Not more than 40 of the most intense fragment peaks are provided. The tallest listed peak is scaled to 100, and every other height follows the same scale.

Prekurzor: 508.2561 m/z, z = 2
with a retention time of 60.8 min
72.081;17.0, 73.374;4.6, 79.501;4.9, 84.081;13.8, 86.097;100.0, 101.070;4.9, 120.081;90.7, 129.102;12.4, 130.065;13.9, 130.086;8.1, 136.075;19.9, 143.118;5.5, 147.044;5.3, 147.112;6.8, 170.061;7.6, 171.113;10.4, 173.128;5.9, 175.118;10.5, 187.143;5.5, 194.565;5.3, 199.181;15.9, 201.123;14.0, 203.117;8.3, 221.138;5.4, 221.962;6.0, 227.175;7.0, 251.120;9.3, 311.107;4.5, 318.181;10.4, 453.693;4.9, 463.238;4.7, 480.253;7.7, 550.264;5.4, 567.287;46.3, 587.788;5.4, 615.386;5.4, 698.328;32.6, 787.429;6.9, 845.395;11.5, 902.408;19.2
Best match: LGFMSAFSR
How sure: near certain, 99%
Alternatives: none
Formula: C46H70N12O12S; Mass error: +1.9 ppm; Explained intensity: 60%; Source protein: dihydrolipoyllysine-residue succinyltransferase (ASPBRDRAFT_114959, A0A1L9V3A7); Residues: 290-298; Observed mass: 1014.498 Da
Peak annotations:
86.097 immonium L/I
120.081 immonium F
567.287 y5
698.328 y6
902.408 y8
845.395 y7
175.118 y1
171.113 b2
318.181 b3
480.253 y4
143.118 a2
550.264 y5-NH3

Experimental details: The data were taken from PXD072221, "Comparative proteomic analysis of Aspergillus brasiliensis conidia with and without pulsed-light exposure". The material is from Aspergillus brasiliensis CBS 101740. The sample: strain: CBS 101740; material: conidia; treatment: untreated control; dose: 0 J/cm2. The proteins were cleaved with trypsin. The mass spectrometer used for acquisition was Q Exactive HF.